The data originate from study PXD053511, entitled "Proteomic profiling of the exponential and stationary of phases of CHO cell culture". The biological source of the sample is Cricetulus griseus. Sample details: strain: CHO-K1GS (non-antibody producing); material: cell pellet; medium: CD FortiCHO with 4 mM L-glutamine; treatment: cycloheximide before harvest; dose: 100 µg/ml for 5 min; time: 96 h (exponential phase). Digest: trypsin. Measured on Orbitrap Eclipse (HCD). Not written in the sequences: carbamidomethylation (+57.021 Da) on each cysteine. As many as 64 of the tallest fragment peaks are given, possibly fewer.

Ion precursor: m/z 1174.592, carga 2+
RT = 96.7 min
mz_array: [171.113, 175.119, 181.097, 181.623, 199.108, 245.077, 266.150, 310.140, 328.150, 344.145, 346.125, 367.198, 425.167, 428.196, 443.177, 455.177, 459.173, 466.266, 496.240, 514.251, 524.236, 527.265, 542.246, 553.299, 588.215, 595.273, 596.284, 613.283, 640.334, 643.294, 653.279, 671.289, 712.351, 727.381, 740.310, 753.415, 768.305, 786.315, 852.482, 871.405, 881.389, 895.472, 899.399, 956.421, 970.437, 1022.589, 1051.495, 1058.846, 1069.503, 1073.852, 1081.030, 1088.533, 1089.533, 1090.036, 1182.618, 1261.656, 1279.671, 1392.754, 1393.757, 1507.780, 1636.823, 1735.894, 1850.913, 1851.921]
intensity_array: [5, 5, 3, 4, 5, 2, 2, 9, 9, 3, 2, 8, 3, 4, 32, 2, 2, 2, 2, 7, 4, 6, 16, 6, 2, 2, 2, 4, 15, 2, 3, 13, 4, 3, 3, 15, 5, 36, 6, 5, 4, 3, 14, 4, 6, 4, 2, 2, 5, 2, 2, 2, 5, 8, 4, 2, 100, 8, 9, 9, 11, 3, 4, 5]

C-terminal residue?
It is lysine (K).

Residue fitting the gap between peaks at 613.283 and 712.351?
The peaks are 99.068 apart, matching valine (V) with residue mass 99.068.

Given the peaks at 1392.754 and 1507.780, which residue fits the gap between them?
The difference is 115.026, which corresponds to aspartate (D), residue mass 115.027.

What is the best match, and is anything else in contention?
AVPTEDVEDIPCGLVLSSVGYK
Confidence: almost certain, 99%

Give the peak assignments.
[(171.113, "b2"), (181.097, "PT-H2O internal"), (199.108, "PT internal"), (245.077, "ED internal"), (310.140, "PTE-H2O internal"), (328.150, "PTE internal"), (344.145, "EDV internal"), (346.125, "TED internal"), (367.198, "y3"), (428.196, "IPCG internal"), (443.177, "PTED internal"), (459.173, "DVED internal"), (466.266, "y4"), (527.265, "PCGLV internal"), (542.246, "PTEDV internal"), (553.299, "y5"), (595.273, "b6-H2O"), (613.283, "b6"), (640.334, "y6"), (671.289, "PTEDVE internal"), (712.351, "b7"), (753.415, "y7"), (852.482, "y8"), (956.421, "b9"), (1022.589, "y10"), (1051.495, "b10-H2O"), (1069.503, "b10"), (1081.030, "y20-NH3^2+"), (1089.533, "y20^2+"), (1090.036, "y20^2+ iso1"), (1182.618, "y11"), (1261.656, "y12-H2O"), (1279.671, "y12"), (1392.754, "y13"), (1393.757, "y13 iso1"), (1507.780, "y14"), (1636.823, "y15"), (1735.894, "y16"), (1850.913, "y17"), (1851.921, "y17 iso1")]